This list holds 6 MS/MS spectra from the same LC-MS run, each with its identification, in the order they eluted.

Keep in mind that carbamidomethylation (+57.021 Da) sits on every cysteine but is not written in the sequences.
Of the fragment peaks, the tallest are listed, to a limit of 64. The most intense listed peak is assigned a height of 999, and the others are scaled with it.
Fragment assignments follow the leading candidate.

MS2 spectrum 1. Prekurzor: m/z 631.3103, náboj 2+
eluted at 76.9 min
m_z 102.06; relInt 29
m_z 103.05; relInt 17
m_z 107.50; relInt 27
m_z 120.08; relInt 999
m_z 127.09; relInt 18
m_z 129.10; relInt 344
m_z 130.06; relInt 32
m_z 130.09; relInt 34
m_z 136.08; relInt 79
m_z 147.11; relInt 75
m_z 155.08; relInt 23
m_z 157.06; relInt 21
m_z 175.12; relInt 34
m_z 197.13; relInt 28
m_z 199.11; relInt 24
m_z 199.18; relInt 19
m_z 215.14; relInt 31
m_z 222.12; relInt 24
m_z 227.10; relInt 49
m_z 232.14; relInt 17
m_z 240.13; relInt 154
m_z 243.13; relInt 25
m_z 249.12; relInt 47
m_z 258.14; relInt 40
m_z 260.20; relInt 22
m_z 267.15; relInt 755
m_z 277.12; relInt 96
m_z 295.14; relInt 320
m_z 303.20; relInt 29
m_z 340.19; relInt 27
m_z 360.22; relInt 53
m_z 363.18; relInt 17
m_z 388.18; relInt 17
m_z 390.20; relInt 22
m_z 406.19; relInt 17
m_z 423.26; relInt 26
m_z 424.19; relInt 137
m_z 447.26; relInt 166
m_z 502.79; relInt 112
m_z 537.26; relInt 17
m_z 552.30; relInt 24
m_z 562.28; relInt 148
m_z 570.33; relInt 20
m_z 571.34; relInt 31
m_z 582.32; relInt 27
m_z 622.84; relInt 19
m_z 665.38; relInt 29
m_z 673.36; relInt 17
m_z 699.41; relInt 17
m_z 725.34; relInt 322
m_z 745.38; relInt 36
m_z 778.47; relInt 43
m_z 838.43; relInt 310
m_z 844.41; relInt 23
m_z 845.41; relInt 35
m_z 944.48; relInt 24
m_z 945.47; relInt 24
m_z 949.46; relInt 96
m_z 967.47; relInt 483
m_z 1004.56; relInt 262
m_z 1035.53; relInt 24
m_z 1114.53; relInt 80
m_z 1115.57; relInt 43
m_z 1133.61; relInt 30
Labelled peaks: y1 +K (147.11), y3 +GV (303.20), y4 +G (360.22), y5 +S (447.26), y6 +D (562.28), y7 +Y (725.34), y7(2+) (363.18), y8 +L (838.43), y9 +E (967.47), y10 +F (1114.53), b2 +FF (295.14), b3 +E (424.19), b4 +L (537.26), y1-18 (129.10), y1-17 (130.09), y9-18 (949.46), a2 (267.15), internal-EL-28 (215.14), internal-EL (243.13), internal-FE-28 (249.12), internal-FE (277.12), internal-ELY-18 (388.18), internal-FEL (390.20), internal-ELY (406.19), immonium E (102.06), immonium F (120.08), immonium Y (136.08)
Ranked matches:
- FFELYDSGGVK, probability 99%

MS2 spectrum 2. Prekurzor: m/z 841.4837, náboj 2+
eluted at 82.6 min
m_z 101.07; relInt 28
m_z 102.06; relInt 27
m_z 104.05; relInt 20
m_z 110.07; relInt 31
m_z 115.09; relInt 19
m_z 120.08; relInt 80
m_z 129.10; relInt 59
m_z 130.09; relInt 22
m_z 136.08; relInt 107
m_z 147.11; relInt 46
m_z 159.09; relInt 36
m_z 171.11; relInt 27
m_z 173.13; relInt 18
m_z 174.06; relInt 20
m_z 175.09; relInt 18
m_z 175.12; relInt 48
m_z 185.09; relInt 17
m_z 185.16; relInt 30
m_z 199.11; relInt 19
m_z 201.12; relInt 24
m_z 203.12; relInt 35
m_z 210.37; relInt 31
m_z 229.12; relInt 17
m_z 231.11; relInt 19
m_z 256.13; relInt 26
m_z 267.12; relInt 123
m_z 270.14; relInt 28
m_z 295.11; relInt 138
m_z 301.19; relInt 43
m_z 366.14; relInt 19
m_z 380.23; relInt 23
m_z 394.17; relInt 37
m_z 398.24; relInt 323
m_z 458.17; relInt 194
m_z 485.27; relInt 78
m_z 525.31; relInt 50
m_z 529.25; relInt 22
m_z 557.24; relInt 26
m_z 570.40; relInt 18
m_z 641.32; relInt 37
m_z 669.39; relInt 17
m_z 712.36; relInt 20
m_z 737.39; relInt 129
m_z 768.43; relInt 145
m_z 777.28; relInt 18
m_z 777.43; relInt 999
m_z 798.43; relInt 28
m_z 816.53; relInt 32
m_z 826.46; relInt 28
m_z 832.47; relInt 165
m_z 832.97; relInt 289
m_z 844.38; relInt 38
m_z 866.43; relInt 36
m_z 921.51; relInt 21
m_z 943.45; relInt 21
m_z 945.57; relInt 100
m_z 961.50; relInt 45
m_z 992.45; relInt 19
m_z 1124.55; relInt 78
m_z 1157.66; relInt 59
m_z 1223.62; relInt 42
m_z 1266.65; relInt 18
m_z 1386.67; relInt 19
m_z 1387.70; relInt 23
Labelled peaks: y1 +K (147.11), y7 (816.53), y8 +E (945.57), b2 +(ac)-VN (256.13), b4 +IR (525.31), b6 +PD (737.39), b7 +E (866.43), b13(2+) (768.43), y1-18 (129.10), y1-17 (130.09), b8-18 (961.50), p-18(2+) (832.47), p-17(2+) (832.97), immonium E (102.06)
Ranked matches:
- (ac)-VNIRPDEISSIIRK, probability 90%

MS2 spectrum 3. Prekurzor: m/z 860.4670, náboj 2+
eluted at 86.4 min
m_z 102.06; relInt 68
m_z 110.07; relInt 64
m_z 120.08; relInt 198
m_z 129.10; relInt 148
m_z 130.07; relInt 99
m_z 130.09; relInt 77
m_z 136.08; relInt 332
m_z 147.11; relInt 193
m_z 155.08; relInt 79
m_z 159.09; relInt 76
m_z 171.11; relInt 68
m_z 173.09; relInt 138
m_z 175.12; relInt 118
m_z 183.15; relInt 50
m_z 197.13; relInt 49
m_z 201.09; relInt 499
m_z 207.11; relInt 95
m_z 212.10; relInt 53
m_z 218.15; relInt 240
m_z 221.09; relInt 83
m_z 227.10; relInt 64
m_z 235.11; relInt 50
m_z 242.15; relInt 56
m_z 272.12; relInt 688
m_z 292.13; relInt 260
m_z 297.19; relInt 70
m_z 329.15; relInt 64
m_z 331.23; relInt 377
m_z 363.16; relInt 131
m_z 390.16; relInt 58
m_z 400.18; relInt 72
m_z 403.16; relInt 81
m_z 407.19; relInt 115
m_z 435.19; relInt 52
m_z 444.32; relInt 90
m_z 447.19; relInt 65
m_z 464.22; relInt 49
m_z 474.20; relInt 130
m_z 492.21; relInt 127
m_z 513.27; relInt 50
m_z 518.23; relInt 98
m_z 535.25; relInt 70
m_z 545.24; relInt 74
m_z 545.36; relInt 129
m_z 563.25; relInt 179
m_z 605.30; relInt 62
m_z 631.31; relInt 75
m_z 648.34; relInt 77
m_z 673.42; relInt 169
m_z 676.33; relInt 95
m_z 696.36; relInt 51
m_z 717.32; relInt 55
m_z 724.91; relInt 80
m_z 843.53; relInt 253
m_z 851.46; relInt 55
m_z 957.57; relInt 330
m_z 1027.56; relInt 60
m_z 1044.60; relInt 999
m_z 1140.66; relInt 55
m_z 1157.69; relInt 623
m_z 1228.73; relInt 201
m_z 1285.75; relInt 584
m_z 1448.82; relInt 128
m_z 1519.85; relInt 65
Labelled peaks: y1 +K (147.11), y2 +A (218.15), y3 +L (331.23), y4 +I (444.32), y5 +T (545.36), y6 +Q (673.42), y8 +GI (843.53), y9 +N (957.57), y10 +S (1044.60), y11 +L (1157.69), y12 +A (1228.73), y13 +G (1285.75), y14 +Y (1448.82), y14(2+) (724.91), y15 +A (1519.85), b2 +AE (201.09), b3 +A (272.12), b4 +Y (435.19), b5 +G (492.21), b6 +A (563.25), b7 +L (676.33), y1-18 (129.10), y1-17 (130.09), y11-17 (1140.66), b5-18 (474.20), b6-18 (545.24), a2 (173.09), a4 (407.19), a5 (464.22), a6 (535.25), a7 (648.34), p-18(2+) (851.46), internal-GI (171.11), internal-AY-28 (207.11), internal-YG (221.09), internal-AY (235.11), internal-IQ (242.15), internal-AYG (292.13), internal-AYGA (363.16), immonium E (102.06), immonium Y (136.08)
Ranked matches:
- AEAYGALSNGIQTILAK, probability 99%

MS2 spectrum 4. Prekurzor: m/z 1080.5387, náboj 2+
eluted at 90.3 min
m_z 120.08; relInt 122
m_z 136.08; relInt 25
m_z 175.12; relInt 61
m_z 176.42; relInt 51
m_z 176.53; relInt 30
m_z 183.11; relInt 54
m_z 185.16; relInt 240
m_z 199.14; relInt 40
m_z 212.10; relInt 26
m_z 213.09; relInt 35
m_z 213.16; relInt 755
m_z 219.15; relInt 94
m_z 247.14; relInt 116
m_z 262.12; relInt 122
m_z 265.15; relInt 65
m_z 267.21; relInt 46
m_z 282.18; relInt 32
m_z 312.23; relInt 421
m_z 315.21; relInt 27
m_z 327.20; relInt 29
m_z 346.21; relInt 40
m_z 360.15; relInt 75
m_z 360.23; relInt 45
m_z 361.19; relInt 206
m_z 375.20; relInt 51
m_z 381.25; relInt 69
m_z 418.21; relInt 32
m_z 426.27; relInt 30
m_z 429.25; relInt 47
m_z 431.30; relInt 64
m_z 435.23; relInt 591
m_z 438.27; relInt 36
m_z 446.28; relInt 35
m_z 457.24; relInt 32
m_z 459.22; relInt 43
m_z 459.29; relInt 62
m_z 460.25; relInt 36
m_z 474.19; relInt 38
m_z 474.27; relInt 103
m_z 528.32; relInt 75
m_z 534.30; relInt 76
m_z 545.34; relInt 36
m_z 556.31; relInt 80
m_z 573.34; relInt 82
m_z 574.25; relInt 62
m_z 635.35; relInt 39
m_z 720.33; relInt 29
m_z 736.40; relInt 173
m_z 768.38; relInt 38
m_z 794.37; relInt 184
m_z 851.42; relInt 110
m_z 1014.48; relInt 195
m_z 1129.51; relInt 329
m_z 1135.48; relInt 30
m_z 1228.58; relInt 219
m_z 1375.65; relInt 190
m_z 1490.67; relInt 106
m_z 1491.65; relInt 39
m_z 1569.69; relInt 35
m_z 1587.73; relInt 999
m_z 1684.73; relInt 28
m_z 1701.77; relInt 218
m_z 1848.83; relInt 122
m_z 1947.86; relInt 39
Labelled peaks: y1 +R (175.12), y3 +PY (435.23), y4 +V (534.30), y5 +T (635.35), y6 +T (736.40), y7 +D (851.42), y8 +Y (1014.48), y9 +D (1129.51), y10 +V (1228.58), y11 +F (1375.65), y12 +D (1490.67), y13 +P (1587.73), y13(2+) (794.37), y14 +N (1701.77), y15 +F (1848.83), b2 +IV (213.16), b3 +V (312.23), b4 +F (459.29), b5 +N (573.34), y3-17 (418.21), y14-17 (1684.73), b5-17 (556.31), b7-17 (768.38), a2 (185.16), a4 (431.30), a5 (545.34), internal-VV (199.14), internal-NP (212.10), internal-PD (213.09), internal-VF-28 (219.15), internal-VF (247.14), internal-FN (262.12), internal-VVF (346.21), internal-PDF (360.15), internal-VFN (361.19), internal-PDFV (459.22), internal-VVFN (460.25), internal-FNPD (474.19), internal-PDFVD (574.25), immonium F (120.08), immonium Y (136.08)
Ranked matches:
- IVVFNPDFVDYDTTVPYR, probability 99%

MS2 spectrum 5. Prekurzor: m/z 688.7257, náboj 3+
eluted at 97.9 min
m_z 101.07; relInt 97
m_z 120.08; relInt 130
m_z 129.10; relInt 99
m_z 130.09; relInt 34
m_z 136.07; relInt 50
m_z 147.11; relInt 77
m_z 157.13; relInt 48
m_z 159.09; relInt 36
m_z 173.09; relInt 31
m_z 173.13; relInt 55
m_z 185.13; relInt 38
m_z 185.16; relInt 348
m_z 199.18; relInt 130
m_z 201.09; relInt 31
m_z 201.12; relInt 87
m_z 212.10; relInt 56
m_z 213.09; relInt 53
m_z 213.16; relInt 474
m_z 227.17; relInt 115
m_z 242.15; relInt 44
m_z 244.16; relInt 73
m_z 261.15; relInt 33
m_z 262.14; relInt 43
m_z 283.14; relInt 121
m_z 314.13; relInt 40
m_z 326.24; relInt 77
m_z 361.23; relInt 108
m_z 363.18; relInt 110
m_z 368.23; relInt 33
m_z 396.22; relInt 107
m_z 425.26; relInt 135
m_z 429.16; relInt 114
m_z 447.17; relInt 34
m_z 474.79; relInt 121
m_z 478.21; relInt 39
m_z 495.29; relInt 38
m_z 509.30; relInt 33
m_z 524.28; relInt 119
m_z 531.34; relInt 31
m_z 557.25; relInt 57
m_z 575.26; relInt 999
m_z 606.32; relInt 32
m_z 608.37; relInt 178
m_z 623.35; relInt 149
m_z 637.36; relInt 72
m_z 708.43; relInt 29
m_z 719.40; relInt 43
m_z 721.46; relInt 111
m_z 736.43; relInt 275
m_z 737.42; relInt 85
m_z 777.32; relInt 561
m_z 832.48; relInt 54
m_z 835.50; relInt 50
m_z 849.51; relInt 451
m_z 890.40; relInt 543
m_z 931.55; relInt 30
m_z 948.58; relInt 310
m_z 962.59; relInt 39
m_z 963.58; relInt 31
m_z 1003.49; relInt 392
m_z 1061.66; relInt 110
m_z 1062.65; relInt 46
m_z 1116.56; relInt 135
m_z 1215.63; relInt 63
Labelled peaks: y1 +K (147.11), y2 +D (262.14), y3 +T (363.18), y4 +D (478.21), y5 +P (575.26), y7 +SD (777.32), y8 +I (890.40), y9 +L (1003.49), y10 +L (1116.56), y11 +V (1215.63), b2 +IV (213.16), b3 +L (326.24), b6 +PNA (608.37), b7 +L (721.46), b8 +Q (849.51), b9 +V (948.58), b10 +L (1061.66), y1-18 (129.10), y1-17 (130.09), y3-18(2+) (173.09), y5-18 (557.25), b8-17 (832.48), b9-17 (931.55), a2 (185.16), internal-AL-28 (157.13), internal-IS-28 (173.13), internal-AL (185.13), internal-LL-28 (199.18), internal-IS (201.12), internal-PN (212.10), internal-DP (213.09), internal-LL (227.17), internal-LQ (242.15), internal-PNA (283.14), internal-PDT (314.13), internal-LPNA (396.22), internal-DPDT (429.16), internal-PNALQ (524.28), internal-PNALQV (623.35), immonium Q (101.07)
Ranked matches:
- IVLPNALQVLLISDPDTDK, probability 99%

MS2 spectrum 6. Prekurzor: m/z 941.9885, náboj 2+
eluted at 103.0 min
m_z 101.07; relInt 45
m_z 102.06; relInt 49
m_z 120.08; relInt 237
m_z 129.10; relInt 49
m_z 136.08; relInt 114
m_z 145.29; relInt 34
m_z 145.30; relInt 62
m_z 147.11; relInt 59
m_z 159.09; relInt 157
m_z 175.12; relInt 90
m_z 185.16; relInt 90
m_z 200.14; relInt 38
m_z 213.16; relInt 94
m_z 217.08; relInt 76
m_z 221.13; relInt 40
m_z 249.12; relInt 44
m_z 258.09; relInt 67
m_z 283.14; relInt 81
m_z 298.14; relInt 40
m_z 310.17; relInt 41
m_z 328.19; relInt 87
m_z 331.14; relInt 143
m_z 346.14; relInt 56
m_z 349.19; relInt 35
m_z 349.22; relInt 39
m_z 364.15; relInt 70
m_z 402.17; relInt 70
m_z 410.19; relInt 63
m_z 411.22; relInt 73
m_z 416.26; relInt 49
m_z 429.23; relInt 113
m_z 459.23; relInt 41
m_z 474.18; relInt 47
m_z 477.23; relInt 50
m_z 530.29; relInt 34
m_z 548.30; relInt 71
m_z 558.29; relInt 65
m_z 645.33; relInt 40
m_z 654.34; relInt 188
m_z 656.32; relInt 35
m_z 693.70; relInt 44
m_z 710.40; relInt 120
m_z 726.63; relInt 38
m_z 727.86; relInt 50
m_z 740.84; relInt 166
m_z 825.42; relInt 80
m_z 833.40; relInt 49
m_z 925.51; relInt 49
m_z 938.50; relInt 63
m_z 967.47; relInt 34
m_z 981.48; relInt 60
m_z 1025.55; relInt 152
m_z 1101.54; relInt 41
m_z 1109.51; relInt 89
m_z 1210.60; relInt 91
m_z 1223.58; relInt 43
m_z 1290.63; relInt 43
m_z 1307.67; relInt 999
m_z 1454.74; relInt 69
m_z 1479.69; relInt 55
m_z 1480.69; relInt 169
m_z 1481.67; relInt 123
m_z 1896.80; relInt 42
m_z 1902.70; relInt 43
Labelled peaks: y1 +R (175.12), y4 +GAL (416.26), y6 +FF (710.40), y7 +D (825.42), y8 +I (938.50), y9 +S (1025.55), y11 +GQ (1210.60), y12 +P (1307.67), y12(2+) (654.34), y13 +F (1454.74), y13(2+) (727.86), b2 +LV (213.16), b3 +D (328.19), b4 +T (429.23), y12-17 (1290.63), y12-18(2+) (645.33), b3-18 (310.17), b4-18 (411.22), b5-18 (558.29), a2 (185.16), internal-DT (217.08), internal-TF-28 (221.13), internal-TF (249.12), internal-PGQ (283.14), internal-DTF-18 (346.14), internal-DTF (364.15), immonium Q (101.07), immonium F (120.08)
Ranked matches:
- LVDTFPGQSIDFFGALR, probability 99%

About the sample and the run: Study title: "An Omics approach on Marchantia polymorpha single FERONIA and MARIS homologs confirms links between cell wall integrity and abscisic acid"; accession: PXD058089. The sample is from Marchantia polymorpha. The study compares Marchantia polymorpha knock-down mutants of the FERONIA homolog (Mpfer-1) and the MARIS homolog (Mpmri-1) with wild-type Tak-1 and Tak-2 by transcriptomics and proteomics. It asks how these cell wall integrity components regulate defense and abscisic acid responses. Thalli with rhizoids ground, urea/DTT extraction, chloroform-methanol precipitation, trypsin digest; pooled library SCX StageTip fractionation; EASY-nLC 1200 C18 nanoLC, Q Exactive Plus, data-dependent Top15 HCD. Recorded for this sample: run type: fraction series; material: thallus with rhizoids; pooled conditions: Tak-1, Tak-2, Mpfer-1, Mpmri-1; extract: strong cation exchange fractionation; fraction: SCX fraction 8. Enzyme used for proteolysis: trypsin. The instrument was Q Exactive Plus, and the fragmentation method was HCD.